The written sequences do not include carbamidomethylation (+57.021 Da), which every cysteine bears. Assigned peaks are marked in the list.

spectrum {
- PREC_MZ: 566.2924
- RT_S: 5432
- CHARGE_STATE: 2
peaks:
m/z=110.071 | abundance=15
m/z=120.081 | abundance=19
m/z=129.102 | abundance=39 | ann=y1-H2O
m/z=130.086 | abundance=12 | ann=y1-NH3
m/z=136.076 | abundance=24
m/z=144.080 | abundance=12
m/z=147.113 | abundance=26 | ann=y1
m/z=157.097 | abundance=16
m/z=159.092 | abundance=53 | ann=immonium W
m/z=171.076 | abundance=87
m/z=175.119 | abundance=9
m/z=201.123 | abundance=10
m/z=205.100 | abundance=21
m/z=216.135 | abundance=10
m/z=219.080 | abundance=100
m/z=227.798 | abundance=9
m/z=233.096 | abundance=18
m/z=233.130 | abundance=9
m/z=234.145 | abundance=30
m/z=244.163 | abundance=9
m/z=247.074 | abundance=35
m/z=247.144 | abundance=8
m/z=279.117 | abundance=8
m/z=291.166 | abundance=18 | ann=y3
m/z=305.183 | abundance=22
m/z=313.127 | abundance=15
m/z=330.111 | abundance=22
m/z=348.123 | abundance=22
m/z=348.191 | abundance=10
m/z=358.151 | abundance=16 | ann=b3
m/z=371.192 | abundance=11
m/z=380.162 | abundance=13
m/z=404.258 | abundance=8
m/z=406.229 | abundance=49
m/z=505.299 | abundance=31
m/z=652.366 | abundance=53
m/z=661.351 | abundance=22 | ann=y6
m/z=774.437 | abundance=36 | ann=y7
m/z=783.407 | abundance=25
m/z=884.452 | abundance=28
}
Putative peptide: NGWLEQISGK (very high, 98%)
Molecular formula: C50H78N14O16 | Mass error: -1.6 ppm | Cleavages seen: 4 of 9 | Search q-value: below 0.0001 | Species: Mus musculus | Residues the ladder does not order: N1-W3, E5-I7, S8-G9
Apparently also in the isolation window: DMTMFVTASK, 2+, precursor 565.76. Ions: 234.15 y2, 247.07 b2, 305.18 y3, 348.12 b3, 406.23 y4, 505.30 y5, 652.37 y6, 783.41 y7, 884.45 y8

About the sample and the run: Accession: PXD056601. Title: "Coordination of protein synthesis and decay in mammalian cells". The sample originates from Mus musculus. The peptides come from proteins digested with trypsin. Fragment spectra were generated by HCD and measured on Orbitrap Exploris 480.